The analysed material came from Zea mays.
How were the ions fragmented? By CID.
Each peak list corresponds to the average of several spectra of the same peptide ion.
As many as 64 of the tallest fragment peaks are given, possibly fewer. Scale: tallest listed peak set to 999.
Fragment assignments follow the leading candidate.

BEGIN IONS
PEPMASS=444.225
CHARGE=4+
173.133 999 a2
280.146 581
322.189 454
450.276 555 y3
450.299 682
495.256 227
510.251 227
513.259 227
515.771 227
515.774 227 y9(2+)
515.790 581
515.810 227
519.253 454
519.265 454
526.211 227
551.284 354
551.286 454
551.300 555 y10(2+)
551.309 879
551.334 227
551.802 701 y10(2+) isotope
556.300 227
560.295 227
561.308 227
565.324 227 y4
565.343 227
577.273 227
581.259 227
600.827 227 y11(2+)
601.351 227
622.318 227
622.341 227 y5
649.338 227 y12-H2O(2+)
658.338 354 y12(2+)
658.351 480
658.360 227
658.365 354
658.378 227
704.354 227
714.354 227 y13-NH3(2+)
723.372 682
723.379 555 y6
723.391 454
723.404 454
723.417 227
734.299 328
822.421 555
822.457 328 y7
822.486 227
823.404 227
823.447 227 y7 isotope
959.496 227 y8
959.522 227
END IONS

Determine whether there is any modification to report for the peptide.
None to report.

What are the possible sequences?
- SLEEDVAAHVTGDFRK (99%)

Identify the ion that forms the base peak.
At m/z 173.133 the ion is a2, which denotes the first 2 residues (SL), charge 1+, minus CO.